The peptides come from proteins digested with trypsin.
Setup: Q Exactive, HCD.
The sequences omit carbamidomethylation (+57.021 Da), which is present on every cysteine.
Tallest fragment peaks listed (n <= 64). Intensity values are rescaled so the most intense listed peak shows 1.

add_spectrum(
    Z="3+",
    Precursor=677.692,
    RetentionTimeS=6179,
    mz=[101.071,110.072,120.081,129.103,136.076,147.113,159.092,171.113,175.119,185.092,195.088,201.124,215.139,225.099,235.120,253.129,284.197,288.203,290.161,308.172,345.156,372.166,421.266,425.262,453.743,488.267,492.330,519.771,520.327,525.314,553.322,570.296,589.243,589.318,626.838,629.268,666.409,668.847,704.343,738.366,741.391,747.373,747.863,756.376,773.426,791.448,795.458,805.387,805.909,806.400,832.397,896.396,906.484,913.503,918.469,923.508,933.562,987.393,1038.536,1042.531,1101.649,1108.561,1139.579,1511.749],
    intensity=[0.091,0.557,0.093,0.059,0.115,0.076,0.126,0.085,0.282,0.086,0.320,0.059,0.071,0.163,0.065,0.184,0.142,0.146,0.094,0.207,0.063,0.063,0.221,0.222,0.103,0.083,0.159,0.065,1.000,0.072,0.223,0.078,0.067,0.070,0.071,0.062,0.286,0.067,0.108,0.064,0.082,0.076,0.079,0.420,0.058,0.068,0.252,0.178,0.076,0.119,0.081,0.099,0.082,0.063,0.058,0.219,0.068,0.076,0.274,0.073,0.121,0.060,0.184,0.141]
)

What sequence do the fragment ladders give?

Since the precursor at m/z 677.692 has charge 3+, its neutral mass is 2030.054 Da.

y ions read from the C-terminal end; the starting point is water plus a proton (19.018):
y1 175.119: +156.101 = R
y2 288.203: +113.084 = L/I
y3 425.262: +137.059 = H
y4 553.322: +128.060 = Q
y5 666.409: +113.087 = L/I
y6 795.458: +129.049 = E
y7 923.508: +128.050 = Q
y8 1038.536: +115.028 = D
y9 1139.579: +101.043 = T
y(n) 1511.749: +372.170 = possibly W + W
MH+ minus the last y ion: 519.31 = unidentified residues

b ions read from the N-terminal end; the starting point is a proton (1.007):
b2 195.088: +194.081 = a mass that would fit G + H
b3 308.172: +113.084 = L/I
b5 520.327: +212.155 = a mass that would fit L/I + V
b(n) 791.448: +271.121 = a mass that would fit D + R
b(n) 1108.561: +317.113 = a mass that would fit M + W

From b 791.448, y 1139.579 and the neutral mass: 101.04 = T

What the steps support is [gap 194.081]L[gap 212.155][gap 271.121]TTDQELQHLR; they leave the rest open. Leu and Ile weigh the same, so both are written L.

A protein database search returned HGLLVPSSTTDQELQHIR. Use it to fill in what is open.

HG accounts for the 194.081 gap (calc. 194.080).
LV accounts for the 212.155 gap (calc. 212.152).
PSS accounts for the 271.121 gap (calc. 271.117).
Calculated mass 2030.055 Da; observed 2030.054 Da.

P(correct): 0.99
Peaks accounted for:
m/z 101.071: immonium Q
m/z 110.072: immonium H
m/z 171.113: int GL
m/z 175.119: y1
m/z 185.092: int PS
m/z 195.088: b2
m/z 284.197: int GLL
m/z 288.203: y2
m/z 290.161: b3-H2O
m/z 308.172: b3
m/z 425.262: y3
m/z 453.743: y7-NH3(2+)
m/z 488.267: b10-H2O(2+)
m/z 492.330: a5
m/z 519.771: y8(2+)
m/z 520.327: b5
m/z 553.322: y4
m/z 570.296: y9(2+)
m/z 589.243: int PSSTTD
m/z 666.409: y5
m/z 747.373: y13-H2O(2+)
m/z 747.863: y13-NH3(2+)
m/z 756.376: y13(2+)
m/z 773.426: b8-H2O
m/z 791.448: b8
m/z 795.458: y6
m/z 805.909: y14(2+)
m/z 906.484: y7-NH3
m/z 923.508: y7
m/z 1038.536: y8
m/z 1108.561: b11
m/z 1139.579: y9
m/z 1511.749: y13